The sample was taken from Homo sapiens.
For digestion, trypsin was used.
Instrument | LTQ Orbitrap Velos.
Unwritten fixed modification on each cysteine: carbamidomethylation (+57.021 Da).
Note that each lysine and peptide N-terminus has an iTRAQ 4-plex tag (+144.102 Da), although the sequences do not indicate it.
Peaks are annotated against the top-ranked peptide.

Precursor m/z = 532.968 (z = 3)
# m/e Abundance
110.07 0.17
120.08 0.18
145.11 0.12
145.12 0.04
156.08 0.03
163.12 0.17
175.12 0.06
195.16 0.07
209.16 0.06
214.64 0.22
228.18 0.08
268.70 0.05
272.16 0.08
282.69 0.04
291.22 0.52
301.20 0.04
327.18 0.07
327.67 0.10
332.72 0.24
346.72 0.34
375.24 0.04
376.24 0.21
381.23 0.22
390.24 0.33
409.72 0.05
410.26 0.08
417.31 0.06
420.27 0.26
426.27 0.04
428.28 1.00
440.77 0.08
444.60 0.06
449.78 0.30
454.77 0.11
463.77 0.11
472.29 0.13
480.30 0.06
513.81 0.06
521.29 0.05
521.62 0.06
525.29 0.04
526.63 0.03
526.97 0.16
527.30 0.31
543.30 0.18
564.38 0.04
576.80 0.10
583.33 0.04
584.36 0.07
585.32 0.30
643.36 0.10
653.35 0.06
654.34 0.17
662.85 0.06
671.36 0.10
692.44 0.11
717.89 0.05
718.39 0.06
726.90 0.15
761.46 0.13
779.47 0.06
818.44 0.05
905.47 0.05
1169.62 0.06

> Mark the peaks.
  291.22 y1 +K
  428.28 y2 +H
  214.64 y2 2+
  543.30 y3 +D
  272.16 y3 2+
  671.36 y4 +Q
  818.44 y5 +F
  409.72 y5 2+
  905.47 y6 +S
  417.31 b1 +K
  209.16 b1 2+
  564.38 b2 +F
  282.69 b2 2+
  692.44 b3 +Q
  346.72 b3 2+
  779.47 b4 +S
  390.24 b4 2+
  463.77 b5 2+ +F
  1169.62 b7 +QD
  585.32 b7 2+
  410.26 y2-H2O
  525.29 y3-H2O
  653.35 y4-H2O
  654.34 y4-NH3
  327.18 y4-H2O 2+
  327.67 y4-NH3 2+
  761.46 b4-H2O
  381.23 b4-H2O 2+
  454.77 b5-H2O 2+
  576.80 b7-NH3 2+
  526.97 precursor-H2O 3+
  527.30 precursor-NH3 3+
  110.07 imm(H)
  120.08 imm(F)
  145.11 tag ion

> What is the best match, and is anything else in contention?
KFQSFQDHK (confidence 99%)

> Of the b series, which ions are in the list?
b1, b2, b3, b4, b5 and b7.

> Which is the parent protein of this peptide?
Protein FRG1 (FRG1, Q14331), residues 212 to 220.

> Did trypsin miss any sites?
The count is 1, after K1.